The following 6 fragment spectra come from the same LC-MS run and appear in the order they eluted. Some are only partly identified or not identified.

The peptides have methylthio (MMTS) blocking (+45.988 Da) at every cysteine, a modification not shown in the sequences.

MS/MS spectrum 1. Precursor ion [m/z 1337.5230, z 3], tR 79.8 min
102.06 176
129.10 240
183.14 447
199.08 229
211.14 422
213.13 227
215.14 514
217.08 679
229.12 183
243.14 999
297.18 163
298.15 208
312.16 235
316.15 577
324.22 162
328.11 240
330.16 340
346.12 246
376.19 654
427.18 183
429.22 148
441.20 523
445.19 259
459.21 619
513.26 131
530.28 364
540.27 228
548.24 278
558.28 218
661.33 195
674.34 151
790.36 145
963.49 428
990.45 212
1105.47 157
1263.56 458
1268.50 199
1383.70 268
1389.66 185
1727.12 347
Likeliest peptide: LESEVPIIEDEEDDDDDDDDEKDDDDAEELGDGSGR (0.90)
Peak annotations: 102.06 immonium E; 215.14 a(2); 217.08 int. ES; 229.12 int. EV; 243.14 b(2); 312.16 b(3)-H2O; 316.15 int. SEV; 328.11 int. ESE-H2O; 330.16 b(3); 346.12 int. ESE; 376.19 y(4); 441.20 b(4)-H2O; 445.19 int. ESEV; 459.21 b(4); 530.28 a(5); 540.27 b(5)-H2O; 548.24 y(6); 558.28 b(5); 661.33 y(7); 790.36 y(8); 990.45 y(10); 1105.47 y(11)

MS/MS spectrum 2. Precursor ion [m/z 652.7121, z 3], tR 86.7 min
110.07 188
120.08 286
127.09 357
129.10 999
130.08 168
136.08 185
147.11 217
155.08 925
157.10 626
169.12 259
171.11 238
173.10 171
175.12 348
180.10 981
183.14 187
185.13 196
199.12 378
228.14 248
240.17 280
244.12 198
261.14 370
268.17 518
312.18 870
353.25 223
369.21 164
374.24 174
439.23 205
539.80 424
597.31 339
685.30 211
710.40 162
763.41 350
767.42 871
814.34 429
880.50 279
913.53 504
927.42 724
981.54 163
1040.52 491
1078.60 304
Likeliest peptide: IM(ox)TAAAQLVKPVTLELGGK (0.60)
Peak annotations: 129.10 y(1)-H2O; 147.11 y(1); 369.21 b(4)-CH4SO; 374.24 y(4); 913.53 y(9)

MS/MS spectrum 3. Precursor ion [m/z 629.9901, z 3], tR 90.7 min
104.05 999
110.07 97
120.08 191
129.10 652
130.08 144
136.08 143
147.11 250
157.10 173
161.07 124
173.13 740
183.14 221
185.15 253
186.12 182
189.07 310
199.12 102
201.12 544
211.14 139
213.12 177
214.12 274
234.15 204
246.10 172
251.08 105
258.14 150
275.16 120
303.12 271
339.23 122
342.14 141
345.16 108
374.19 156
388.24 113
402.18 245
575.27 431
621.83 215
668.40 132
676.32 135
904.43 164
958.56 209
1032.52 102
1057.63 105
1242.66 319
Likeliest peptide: MGMNVIPLKDLTPDESK (0.99)
Peak annotations: 104.05 immonium M; 129.10 y(1)-H2O; 147.11 y(1); 161.07 a(2); 189.07 b(2); 234.15 y(2); 402.18 int. GMNV; 575.27 y(5); 621.83 y(11) 2+; 668.40 int. PLKDLT; 676.32 y(6); 904.43 y(8); 1032.52 y(9); 1242.66 y(11)

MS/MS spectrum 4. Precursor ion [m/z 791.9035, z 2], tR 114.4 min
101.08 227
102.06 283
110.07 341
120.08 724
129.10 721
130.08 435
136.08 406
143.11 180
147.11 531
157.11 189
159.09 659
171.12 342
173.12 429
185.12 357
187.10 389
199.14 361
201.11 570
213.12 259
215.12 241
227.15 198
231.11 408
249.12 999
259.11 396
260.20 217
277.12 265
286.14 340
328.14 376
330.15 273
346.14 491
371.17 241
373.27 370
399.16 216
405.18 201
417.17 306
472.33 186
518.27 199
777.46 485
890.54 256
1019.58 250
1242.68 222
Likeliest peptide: EFSAEEISSMVLIK (0.99)
Peak annotations: 102.06 a(1); 120.08 immonium F; 147.11 y(1); 249.12 a(2); 259.11 b(2)-H2O; 260.20 y(2); 277.12 b(2); 346.14 b(3)-H2O; 373.27 y(3); 405.18 int. SSMV; 417.17 b(4)-H2O; 777.46 y(7); 890.54 y(8); 1019.58 y(9)

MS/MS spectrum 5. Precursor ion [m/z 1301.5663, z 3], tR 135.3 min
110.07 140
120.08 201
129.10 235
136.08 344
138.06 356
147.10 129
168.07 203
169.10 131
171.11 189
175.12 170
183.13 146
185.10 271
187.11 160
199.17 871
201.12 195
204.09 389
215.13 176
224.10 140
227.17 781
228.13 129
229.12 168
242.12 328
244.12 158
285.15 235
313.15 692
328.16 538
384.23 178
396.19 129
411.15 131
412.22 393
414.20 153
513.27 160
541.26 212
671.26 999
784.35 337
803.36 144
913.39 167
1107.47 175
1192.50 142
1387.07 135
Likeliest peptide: LITPSGAVEFDCPDDVYILDQAEEEGHELPYSCR (0.60)
Peak annotations: 110.07 immonium H; 120.08 immonium F; 136.08 immonium Y; 175.12 y(1); 227.17 b(2); 228.13 int. GAV; 313.15 int. PSGA; 411.15 y(3); 412.22 int. PSGAV; 541.26 int. PSGAVE; 671.26 y(5); 784.35 y(6); 913.39 y(7); 1107.47 y(9); 1192.50 y(31) 3+; 1387.07 y(23) 2+

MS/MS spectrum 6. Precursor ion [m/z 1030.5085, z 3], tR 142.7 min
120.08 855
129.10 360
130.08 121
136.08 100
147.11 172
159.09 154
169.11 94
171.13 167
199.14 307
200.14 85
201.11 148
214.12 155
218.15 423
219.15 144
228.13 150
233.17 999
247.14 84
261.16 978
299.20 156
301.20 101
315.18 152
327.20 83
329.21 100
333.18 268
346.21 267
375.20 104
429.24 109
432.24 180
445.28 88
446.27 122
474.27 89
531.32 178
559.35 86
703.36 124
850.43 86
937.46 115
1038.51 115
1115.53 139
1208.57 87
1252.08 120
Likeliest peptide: LFVGGLSWGTDDQSLKEAFTSFGDVVDAK (0.99)
Peak annotations: 120.08 immonium F; 129.10 y(1)-H2O; 159.09 immonium W; 199.14 int. VV; 200.14 y(2)-H2O; 214.12 int. VGG; 218.15 y(2); 228.13 int. GGL; 233.17 a(2); 247.14 int. FV; 261.16 b(2); 327.20 int. VGGL; 333.18 y(3); 432.24 y(4); 446.27 a(5); 474.27 b(5); 531.32 y(5); 703.36 y(7); 850.43 y(8); 937.46 y(9); 1038.51 y(10); 1115.53 y(21) 2+; 1208.57 y(22) 2+; 1252.08 y(23) 2+

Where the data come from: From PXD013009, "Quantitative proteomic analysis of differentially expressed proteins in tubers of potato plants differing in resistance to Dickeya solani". Organism of origin: Solanum tuberosum. Sample conditions: material: tuber tissue. Proteins were proteolysed with trypsin. What were the spectra measured on? Q Exactive.